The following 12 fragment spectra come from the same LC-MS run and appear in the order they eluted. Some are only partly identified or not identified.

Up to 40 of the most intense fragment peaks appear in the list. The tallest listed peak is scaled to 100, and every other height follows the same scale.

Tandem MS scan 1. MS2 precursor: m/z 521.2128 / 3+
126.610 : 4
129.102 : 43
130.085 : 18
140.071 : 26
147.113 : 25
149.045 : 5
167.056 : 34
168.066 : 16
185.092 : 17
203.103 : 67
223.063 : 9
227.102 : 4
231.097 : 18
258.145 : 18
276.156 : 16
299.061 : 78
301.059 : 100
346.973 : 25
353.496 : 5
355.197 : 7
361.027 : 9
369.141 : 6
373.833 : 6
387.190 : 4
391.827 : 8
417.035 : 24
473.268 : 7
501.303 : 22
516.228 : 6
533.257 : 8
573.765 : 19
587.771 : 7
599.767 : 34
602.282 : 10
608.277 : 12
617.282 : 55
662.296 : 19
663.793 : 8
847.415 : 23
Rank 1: TESS[Phospho]TEGKEQEEK
P(correct): 0.70
Also possible: TESST[Phospho]EGKEQEEK [0.20]; TES[Phospho]STEGKEQEEK [0.10]
The fragments leave the site open.
Assignments (first sequence):
126.610 : 4 ?
129.102 : 43 y1-H2O
130.085 : 18 y1-NH3
140.071 : 26 ?
147.113 : 25 y1
149.045 : 5 ?
167.056 : 34 ?
168.066 : 16 ?
185.092 : 17 ?
203.103 : 67 y3(2+)
223.063 : 9 ?
227.102 : 4 ?
231.097 : 18 b2
258.145 : 18 y2-H2O
276.156 : 16 y2
299.061 : 78 ?
301.059 : 100 ?
346.973 : 25 ?
353.496 : 5 ?
355.197 : 7 ?
361.027 : 9 ?
369.141 : 6 ?
373.833 : 6 ?
387.190 : 4 y3-H2O
391.827 : 8 ?
417.035 : 24 ?
473.268 : 7 ?
501.303 : 22 ?
516.228 : 6 y4-NH3
533.257 : 8 y4
573.765 : 19 y10-H3PO4(2+)
587.771 : 7 ?
599.767 : 34 ?
602.282 : 10 ?
608.277 : 12 ?
617.282 : 55 y11-H3PO4(2+)
662.296 : 19 y5
663.793 : 8 ?
847.415 : 23 y7

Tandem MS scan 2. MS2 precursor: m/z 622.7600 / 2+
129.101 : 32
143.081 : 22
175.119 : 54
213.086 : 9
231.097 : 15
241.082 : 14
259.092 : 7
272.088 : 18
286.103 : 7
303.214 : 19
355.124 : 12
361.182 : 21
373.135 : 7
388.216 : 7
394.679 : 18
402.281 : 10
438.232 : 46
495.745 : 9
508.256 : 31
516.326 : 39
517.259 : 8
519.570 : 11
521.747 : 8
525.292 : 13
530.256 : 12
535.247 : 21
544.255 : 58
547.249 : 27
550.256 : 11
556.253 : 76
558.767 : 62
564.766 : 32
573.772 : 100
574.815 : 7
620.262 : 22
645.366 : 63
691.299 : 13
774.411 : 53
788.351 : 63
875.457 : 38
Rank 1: SS[Phospho]DTEENVKR
P(correct): 0.85
Also possible: S[Phospho]SDTEENVKR [0.10]
The fragments leave the site open.
Calculated monoisotopic mass: 1243.5082 Da; Precursor error: -2.2 ppm
Assignments (first sequence):
129.101 : 32 ?
143.081 : 22 ?
175.119 : 54 y1
213.086 : 9 internal TE-H2O
231.097 : 15 internal TE
241.082 : 14 internal EE-H2O
259.092 : 7 internal EE
272.088 : 18 b3-H3PO4
286.103 : 7 ?
303.214 : 19 y2
355.124 : 12 ?
361.182 : 21 ?
373.135 : 7 b4-H3PO4
388.216 : 7 ?
394.679 : 18 ?
402.281 : 10 y3
438.232 : 46 y7(2+)
495.745 : 9 y8(2+)
508.256 : 31 ?
516.326 : 39 y4
517.259 : 8 ?
519.570 : 11 ?
521.747 : 8 ?
525.292 : 13 ?
530.256 : 12 y9-H3PO4(2+)
535.247 : 21 ?
544.255 : 58 ?
547.249 : 27 ?
550.256 : 11 ?
556.253 : 76 ?
558.767 : 62 ?
564.766 : 32 ?
573.772 : 100 parent-H3PO4(2+)
574.815 : 7 ?
620.262 : 22 ?
645.366 : 63 y5
691.299 : 13 ?
774.411 : 53 y6
788.351 : 63 ?
875.457 : 38 y7

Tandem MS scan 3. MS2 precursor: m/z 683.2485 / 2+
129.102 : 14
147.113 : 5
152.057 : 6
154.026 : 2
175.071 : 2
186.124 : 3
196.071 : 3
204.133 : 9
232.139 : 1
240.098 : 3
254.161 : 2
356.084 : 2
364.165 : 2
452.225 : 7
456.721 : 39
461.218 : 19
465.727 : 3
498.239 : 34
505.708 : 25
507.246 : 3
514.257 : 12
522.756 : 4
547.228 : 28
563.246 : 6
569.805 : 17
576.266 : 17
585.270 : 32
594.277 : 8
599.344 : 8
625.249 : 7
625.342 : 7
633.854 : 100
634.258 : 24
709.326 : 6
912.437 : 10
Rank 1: SST[Phospho]PRES[Phospho]PC[Carbamidomethyl]GK
P(correct): 0.98
Calculated monoisotopic mass: 1364.4833 Da; Precursor error: -0.6 ppm
Assignments:
129.102 : 14 y1-H2O
147.113 : 5 y1
152.057 : 6 ?
154.026 : 2 ?
175.071 : 2 b2
186.124 : 3 y2-H2O
196.071 : 3 ?
204.133 : 9 y2
232.139 : 1 ?
240.098 : 3 ?
254.161 : 2 ?
356.084 : 2 b3
364.165 : 2 y3
452.225 : 7 ?
456.721 : 39 y8-H3PO4(2+)
461.218 : 19 y4
465.727 : 3 ?
498.239 : 34 ?
505.708 : 25 y8(2+)
507.246 : 3 ?
514.257 : 12 ?
522.756 : 4 ?
547.228 : 28 y9-H3PO4(2+)
563.246 : 6 ?
569.805 : 17 ?
576.266 : 17 ?
585.270 : 32 ?
594.277 : 8 ?
599.344 : 8 ?
625.249 : 7 ?
625.342 : 7 ?
633.854 : 100 ?
634.258 : 24 parent-H3PO4(2+)
709.326 : 6 ?
912.437 : 10 y8-H3PO4

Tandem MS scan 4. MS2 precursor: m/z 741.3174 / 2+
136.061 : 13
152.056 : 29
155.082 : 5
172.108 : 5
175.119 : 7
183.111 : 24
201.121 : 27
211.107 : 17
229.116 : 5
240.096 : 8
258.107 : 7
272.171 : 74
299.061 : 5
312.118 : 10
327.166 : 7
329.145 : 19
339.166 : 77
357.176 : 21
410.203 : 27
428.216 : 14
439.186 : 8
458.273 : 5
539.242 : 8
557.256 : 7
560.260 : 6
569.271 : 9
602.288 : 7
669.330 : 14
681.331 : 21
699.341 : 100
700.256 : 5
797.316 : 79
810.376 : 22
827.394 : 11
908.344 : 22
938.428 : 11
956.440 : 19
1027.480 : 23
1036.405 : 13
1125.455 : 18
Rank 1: EVQAEQPS[Phospho]SSSPR
P(correct): 0.35
Also possible: EVQAEQPSS[Phospho]SSPR [0.30]; EVQAEQPSSSS[Phospho]PR [0.30]
The fragments leave the site open.
Assignments (first sequence):
136.061 : 13 ?
152.056 : 29 ?
155.082 : 5 ?
172.108 : 5 ?
175.119 : 7 y1
183.111 : 24 ?
201.121 : 27 a2
211.107 : 17 b2-H2O
229.116 : 5 b2
240.096 : 8 internal EQ-H2O
258.107 : 7 internal EQ
272.171 : 74 y2
299.061 : 5 ?
312.118 : 10 ?
327.166 : 7 ?
329.145 : 19 internal QAE
339.166 : 77 b3-H2O
357.176 : 21 b3
410.203 : 27 b4-H2O
428.216 : 14 b4
439.186 : 8 ?
458.273 : 5 ?
539.242 : 8 b5-H2O
557.256 : 7 b5
560.260 : 6 ?
569.271 : 9 ?
602.288 : 7 y6-H3PO4
669.330 : 14 ?
681.331 : 21 ?
699.341 : 100 y7-H3PO4
700.256 : 5 ?
797.316 : 79 y7
810.376 : 22 ?
827.394 : 11 y8-H3PO4
908.344 : 22 y8-NH3
938.428 : 11 b9-H3PO4
956.440 : 19 y9-H3PO4
1027.480 : 23 y10-H3PO4
1036.405 : 13 b9
1125.455 : 18 y10

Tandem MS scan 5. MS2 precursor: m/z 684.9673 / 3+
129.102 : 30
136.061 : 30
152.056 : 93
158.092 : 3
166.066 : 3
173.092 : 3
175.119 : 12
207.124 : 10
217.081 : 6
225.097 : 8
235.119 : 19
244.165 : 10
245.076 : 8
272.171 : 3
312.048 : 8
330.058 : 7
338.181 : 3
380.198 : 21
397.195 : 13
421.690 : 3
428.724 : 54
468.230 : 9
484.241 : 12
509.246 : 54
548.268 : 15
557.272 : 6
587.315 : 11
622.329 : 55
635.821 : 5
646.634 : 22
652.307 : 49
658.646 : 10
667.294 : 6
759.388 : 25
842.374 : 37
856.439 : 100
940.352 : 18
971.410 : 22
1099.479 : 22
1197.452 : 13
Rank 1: GRNS[Phospho]ATSADEQPHIGNYR
P(correct): 0.85
Also possible: GRNSATS[Phospho]ADEQPHIGNYR [0.10]; GRNSAT[Phospho]SADEQPHIGNYR [0.05]
The fragments leave the site open.
Calculated monoisotopic mass: 2051.8810 Da; Precursor error: -0.5 ppm
Assignments (first sequence):
129.102 : 30 ?
136.061 : 30 ?
152.056 : 93 ?
158.092 : 3 y1-NH3
166.066 : 3 ?
173.092 : 3 internal AT
175.119 : 12 y1
207.124 : 10 internal PH-CO
217.081 : 6 internal DE-CO
225.097 : 8 ?
235.119 : 19 internal PH
244.165 : 10 ?
245.076 : 8 internal DE
272.171 : 3 ?
312.048 : 8 ?
330.058 : 7 ?
338.181 : 3 y2
380.198 : 21 y6(2+)
397.195 : 13 b4-H3PO4
421.690 : 3 b9-H3PO4(2+)
428.724 : 54 y7(2+)
468.230 : 9 b5-H3PO4
484.241 : 12 y8-NH3(2+)
509.246 : 54 y4
548.268 : 15 y9-H2O(2+)
557.272 : 6 y9(2+)
587.315 : 11 ?
622.329 : 55 y5
635.821 : 5 ?
646.634 : 22 ?
652.307 : 49 parent-H3PO4(3+)
658.646 : 10 ?
667.294 : 6 b13-H3PO4(2+)
759.388 : 25 y6
842.374 : 37 b9-H3PO4
856.439 : 100 y7
940.352 : 18 b9
971.410 : 22 b10-H3PO4
1099.479 : 22 b11-H3PO4
1197.452 : 13 b11

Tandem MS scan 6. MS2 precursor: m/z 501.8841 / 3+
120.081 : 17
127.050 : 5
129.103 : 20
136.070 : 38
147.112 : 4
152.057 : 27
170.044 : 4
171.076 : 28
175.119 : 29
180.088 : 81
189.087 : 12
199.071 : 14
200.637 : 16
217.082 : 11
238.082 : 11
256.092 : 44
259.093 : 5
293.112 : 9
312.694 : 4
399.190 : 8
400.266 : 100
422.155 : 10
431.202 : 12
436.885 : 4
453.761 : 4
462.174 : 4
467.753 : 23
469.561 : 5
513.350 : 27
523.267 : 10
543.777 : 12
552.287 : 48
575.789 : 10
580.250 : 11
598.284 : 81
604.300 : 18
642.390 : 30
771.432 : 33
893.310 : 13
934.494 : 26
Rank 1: S[Phospho]EGSEYEEIPKR
P(correct): 0.50
Also possible: S[Phospho]EGSEYEELPKR [0.50]
The I/L forms fit the peaks equally well.
Assignments (first sequence):
120.081 : 17 ?
127.050 : 5 ?
129.103 : 20 ?
136.070 : 38 ?
147.112 : 4 ?
152.057 : 27 ?
170.044 : 4 ?
171.076 : 28 ?
175.119 : 29 y1
180.088 : 81 ?
189.087 : 12 internal SE-CO
199.071 : 14 b2-H3PO4
200.637 : 16 y3(2+)
217.082 : 11 internal SE
238.082 : 11 ?
256.092 : 44 b3-H3PO4
259.093 : 5 internal EE
293.112 : 9 internal EY
312.694 : 4 y5-H2O(2+)
399.190 : 8 ?
400.266 : 100 y3
422.155 : 10 internal EYE
431.202 : 12 ?
436.885 : 4 ?
453.761 : 4 ?
462.174 : 4 ?
467.753 : 23 y7(2+)
469.561 : 5 ?
513.350 : 27 y4
523.267 : 10 y8-H2O(2+)
543.777 : 12 ?
552.287 : 48 ?
575.789 : 10 y9(2+)
580.250 : 11 ?
598.284 : 81 ?
604.300 : 18 y10(2+)
642.390 : 30 y5
771.432 : 33 y6
893.310 : 13 b8-H3PO4
934.494 : 26 y7

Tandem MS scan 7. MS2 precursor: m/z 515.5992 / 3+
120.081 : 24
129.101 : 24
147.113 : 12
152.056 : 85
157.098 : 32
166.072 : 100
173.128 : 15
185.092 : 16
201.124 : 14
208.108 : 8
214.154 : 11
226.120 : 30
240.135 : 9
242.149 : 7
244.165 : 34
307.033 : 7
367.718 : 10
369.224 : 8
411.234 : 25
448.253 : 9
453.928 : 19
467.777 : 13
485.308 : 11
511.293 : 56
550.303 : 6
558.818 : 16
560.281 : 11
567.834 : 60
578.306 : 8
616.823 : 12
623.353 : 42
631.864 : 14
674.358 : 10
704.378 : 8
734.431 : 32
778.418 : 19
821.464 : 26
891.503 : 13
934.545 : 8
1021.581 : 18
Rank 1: SPQLSLSPRPAS[Phospho]PK
P(correct): 0.99
Calculated monoisotopic mass: 1543.7760 Da; Precursor error: -0.1 ppm
Assignments:
120.081 : 24 ?
129.101 : 24 y1-H2O
147.113 : 12 y1
152.056 : 85 ?
157.098 : 32 a2
166.072 : 100 ?
173.128 : 15 internal LS-CO
185.092 : 16 b2
201.124 : 14 internal LS
208.108 : 8 ?
214.154 : 11 internal QL-CO
226.120 : 30 internal PQ
240.135 : 9 ?
242.149 : 7 internal QL
244.165 : 34 y2
307.033 : 7 ?
367.718 : 10 y7-H3PO4(2+)
369.224 : 8 ?
411.234 : 25 y8-H3PO4(2+)
448.253 : 9 ?
453.928 : 19 ?
467.777 : 13 y9-H3PO4(2+)
485.308 : 11 ?
511.293 : 56 y10-H3PO4(2+)
550.303 : 6 ?
558.818 : 16 ?
560.281 : 11 y10(2+)
567.834 : 60 y11-H3PO4(2+)
578.306 : 8 ?
616.823 : 12 y11(2+)
623.353 : 42 ?
631.864 : 14 y12-H3PO4(2+)
674.358 : 10 ?
704.378 : 8 ?
734.431 : 32 y7-H3PO4
778.418 : 19 ?
821.464 : 26 y8-H3PO4
891.503 : 13 ?
934.545 : 8 y9-H3PO4
1021.581 : 18 y10-H3PO4

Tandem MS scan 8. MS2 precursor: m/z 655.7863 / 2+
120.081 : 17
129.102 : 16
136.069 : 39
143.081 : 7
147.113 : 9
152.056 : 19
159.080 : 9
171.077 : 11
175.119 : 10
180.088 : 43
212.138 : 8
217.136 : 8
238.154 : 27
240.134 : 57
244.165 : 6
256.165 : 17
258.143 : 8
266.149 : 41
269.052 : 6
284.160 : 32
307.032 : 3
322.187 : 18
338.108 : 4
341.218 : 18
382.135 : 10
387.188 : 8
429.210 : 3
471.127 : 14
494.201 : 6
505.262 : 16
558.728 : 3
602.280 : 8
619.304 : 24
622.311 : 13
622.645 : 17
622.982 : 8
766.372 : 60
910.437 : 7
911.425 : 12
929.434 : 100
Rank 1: ST[Phospho]LYFNTQEK
P(correct): 0.55
Also possible: S[Phospho]TLYFNTQEK [0.45]
The fragments leave the site open.
Assignments (first sequence):
120.081 : 17 immonium F
129.102 : 16 y1-H2O
136.069 : 39 ?
143.081 : 7 ?
147.113 : 9 y1
152.056 : 19 ?
159.080 : 9 ?
171.077 : 11 b2-H3PO4
175.119 : 10 ?
180.088 : 43 ?
212.138 : 8 ?
217.136 : 8 ?
238.154 : 27 ?
240.134 : 57 ?
244.165 : 6 ?
256.165 : 17 ?
258.143 : 8 y2-H2O
266.149 : 41 ?
269.052 : 6 b2
284.160 : 32 b3-H3PO4
307.032 : 3 ?
322.187 : 18 ?
338.108 : 4 ?
341.218 : 18 ?
382.135 : 10 b3
387.188 : 8 y3-NH3
429.210 : 3 ?
471.127 : 14 ?
494.201 : 6 ?
505.262 : 16 y4
558.728 : 3 ?
602.280 : 8 y5-NH3
619.304 : 24 y5
622.311 : 13 ?
622.645 : 17 ?
622.982 : 8 ?
766.372 : 60 y6
910.437 : 7 ?
911.425 : 12 y7-H2O
929.434 : 100 y7

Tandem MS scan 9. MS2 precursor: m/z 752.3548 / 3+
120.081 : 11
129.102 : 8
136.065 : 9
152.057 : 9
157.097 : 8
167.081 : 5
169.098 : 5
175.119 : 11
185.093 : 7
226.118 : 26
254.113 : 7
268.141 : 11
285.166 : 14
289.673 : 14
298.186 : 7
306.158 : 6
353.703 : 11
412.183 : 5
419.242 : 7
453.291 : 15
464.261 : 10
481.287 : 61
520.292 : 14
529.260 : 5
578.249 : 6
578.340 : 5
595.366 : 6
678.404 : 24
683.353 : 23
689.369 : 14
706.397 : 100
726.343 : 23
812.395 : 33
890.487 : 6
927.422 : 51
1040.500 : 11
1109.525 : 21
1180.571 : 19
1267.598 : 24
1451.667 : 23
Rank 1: QRPVPQPSSAS[Phospho]LDEYTLMR
P(correct): 0.90
Also possible: QRPVPQPSS[Phospho]ASLDEYTLMR [0.10]
The fragments leave the site open.
Calculated monoisotopic mass: 2254.0453 Da; Precursor error: -1.2 ppm
Assignments (first sequence):
120.081 : 11 ?
129.102 : 8 ?
136.065 : 9 ?
152.057 : 9 ?
157.097 : 8 internal PS-CO
167.081 : 5 internal PS-H2O
169.098 : 5 ?
175.119 : 11 y1
185.093 : 7 internal PS
226.118 : 26 internal PQ
254.113 : 7 ?
268.141 : 11 b2-NH3
285.166 : 14 b2
289.673 : 14 b5(2+)
298.186 : 7 ?
306.158 : 6 y2
353.703 : 11 b6(2+)
412.183 : 5 ?
419.242 : 7 y3
453.291 : 15 a4
464.261 : 10 b4-NH3
481.287 : 61 b4
520.292 : 14 y4
529.260 : 5 ?
578.249 : 6 ?
578.340 : 5 b5
595.366 : 6 ?
678.404 : 24 a6
683.353 : 23 y5
689.369 : 14 b6-NH3
706.397 : 100 b6
726.343 : 23 y13-H3PO4(2+)
812.395 : 33 y6
890.487 : 6 b8
927.422 : 51 y7
1040.500 : 11 y8
1109.525 : 21 y9-H3PO4
1180.571 : 19 y10-H3PO4
1267.598 : 24 y11-H3PO4
1451.667 : 23 ?

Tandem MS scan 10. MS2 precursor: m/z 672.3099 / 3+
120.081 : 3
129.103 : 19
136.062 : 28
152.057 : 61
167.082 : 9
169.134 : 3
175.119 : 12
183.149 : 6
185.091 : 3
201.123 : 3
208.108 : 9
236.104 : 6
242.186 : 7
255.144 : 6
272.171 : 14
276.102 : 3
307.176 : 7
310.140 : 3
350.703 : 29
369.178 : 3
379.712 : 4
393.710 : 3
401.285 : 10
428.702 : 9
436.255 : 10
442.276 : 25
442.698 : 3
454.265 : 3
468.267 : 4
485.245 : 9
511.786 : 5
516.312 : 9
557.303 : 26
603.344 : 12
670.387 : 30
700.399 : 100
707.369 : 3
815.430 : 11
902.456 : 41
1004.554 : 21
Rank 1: IKTEPS[Phospho]S[Phospho]PLSDPSDIIR
P(correct): 0.50
Also possible: IKT[Phospho]EPSS[Phospho]PLSDPSDIIR [0.40]; IKT[Phospho]EPS[Phospho]SPLSDPSDIIR [0.05]
The fragments leave the site open.
Assignments (first sequence):
120.081 : 3 ?
129.103 : 19 ?
136.062 : 28 ?
152.057 : 61 ?
167.082 : 9 internal PS-H2O
169.134 : 3 ?
175.119 : 12 y1
183.149 : 6 ?
185.091 : 3 internal PS
201.123 : 3 internal LS
208.108 : 9 ?
236.104 : 6 ?
242.186 : 7 b2
255.144 : 6 ?
272.171 : 14 ?
276.102 : 3 ?
307.176 : 7 ?
310.140 : 3 ?
350.703 : 29 y6(2+)
369.178 : 3 ?
379.712 : 4 ?
393.710 : 3 ?
401.285 : 10 y3
428.702 : 9 ?
436.255 : 10 ?
442.276 : 25 ?
442.698 : 3 ?
454.265 : 3 b4-H2O
468.267 : 4 ?
485.245 : 9 ?
511.786 : 5 ?
516.312 : 9 y4
557.303 : 26 ?
603.344 : 12 y5
670.387 : 30 ?
700.399 : 100 y6
707.369 : 3 ?
815.430 : 11 y7
902.456 : 41 y8
1004.554 : 21 ?

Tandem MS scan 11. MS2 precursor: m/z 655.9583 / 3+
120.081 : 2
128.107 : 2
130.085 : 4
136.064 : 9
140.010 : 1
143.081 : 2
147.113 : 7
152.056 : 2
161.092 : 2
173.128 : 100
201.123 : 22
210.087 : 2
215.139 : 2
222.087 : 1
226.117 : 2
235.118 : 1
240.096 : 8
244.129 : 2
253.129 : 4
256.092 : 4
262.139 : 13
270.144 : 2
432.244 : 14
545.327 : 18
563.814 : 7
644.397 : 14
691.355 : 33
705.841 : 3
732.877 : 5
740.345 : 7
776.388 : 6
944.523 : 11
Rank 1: SLSTS[Phospho]GES[Phospho]LYHVLGLDK
P(correct): 0.80
Also possible: SLS[Phospho]TSGES[Phospho]LYHVLGLDK [0.10]
The fragments leave the site open.
Assignments (first sequence):
120.081 : 2 ?
128.107 : 2 ?
130.085 : 4 y1-NH3
136.064 : 9 ?
140.010 : 1 ?
143.081 : 2 ?
147.113 : 7 y1
152.056 : 2 ?
161.092 : 2 ?
173.128 : 100 a2
201.123 : 22 b2
210.087 : 2 ?
215.139 : 2 ?
222.087 : 1 ?
226.117 : 2 ?
235.118 : 1 ?
240.096 : 8 ?
244.129 : 2 y2-H2O
253.129 : 4 ?
256.092 : 4 ?
262.139 : 13 y2
270.144 : 2 b3-H2O
432.244 : 14 y4
545.327 : 18 y5
563.814 : 7 y10-H3PO4(2+)
644.397 : 14 y6
691.355 : 33 ?
705.841 : 3 y12(2+)
732.877 : 5 ?
740.345 : 7 y13-H3PO4(2+)
776.388 : 6 ?
944.523 : 11 y8

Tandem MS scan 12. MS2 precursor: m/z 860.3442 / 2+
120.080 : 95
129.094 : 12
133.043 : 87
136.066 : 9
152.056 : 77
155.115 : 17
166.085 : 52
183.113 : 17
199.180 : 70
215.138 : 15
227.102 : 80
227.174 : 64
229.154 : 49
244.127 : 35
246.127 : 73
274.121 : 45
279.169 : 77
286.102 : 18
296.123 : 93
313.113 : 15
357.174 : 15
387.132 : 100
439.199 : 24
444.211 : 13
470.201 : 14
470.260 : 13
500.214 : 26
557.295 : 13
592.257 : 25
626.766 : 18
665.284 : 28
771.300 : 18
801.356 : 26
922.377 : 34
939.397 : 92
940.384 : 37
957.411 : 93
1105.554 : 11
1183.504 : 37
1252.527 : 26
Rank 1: ILENSEDSS[Phospho]PEC[Carbamidomethyl]LF
P(correct): 0.70
Also possible: ILENSEDS[Phospho]SPEC[Carbamidomethyl]LF [0.25]
The fragments leave the site open.
Assignments (first sequence):
120.080 : 95 immonium F
129.094 : 12 ?
133.043 : 87 immonium C(cam)
136.066 : 9 ?
152.056 : 77 ?
155.115 : 17 ?
166.085 : 52 y1
183.113 : 17 ?
199.180 : 70 a2
215.138 : 15 ?
227.102 : 80 ?
227.174 : 64 b2
229.154 : 49 ?
244.127 : 35 ?
246.127 : 73 ?
274.121 : 45 ?
279.169 : 77 y2
286.102 : 18 ?
296.123 : 93 ?
313.113 : 15 ?
357.174 : 15 internal LEN
387.132 : 100 internal PEC[Carbamidomethyl]
439.199 : 24 y3
444.211 : 13 ?
470.201 : 14 ?
470.260 : 13 b4
500.214 : 26 internal PEC[Carbamidomethyl]L
557.295 : 13 b5
592.257 : 25 ?
626.766 : 18 ?
665.284 : 28 y5
771.300 : 18 ?
801.356 : 26 b7
922.377 : 34 ?
939.397 : 92 ?
940.384 : 37 ?
957.411 : 93 b9-H3PO4
1105.554 : 11 ?
1183.504 : 37 b11-H3PO4
1252.527 : 26 ?

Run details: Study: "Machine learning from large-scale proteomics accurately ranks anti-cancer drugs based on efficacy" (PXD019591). Organism: Homo sapiens. Sample details: material: cancer cell line. Protein cleavage by trypsin. Acquisition instrument: Q Exactive Plus.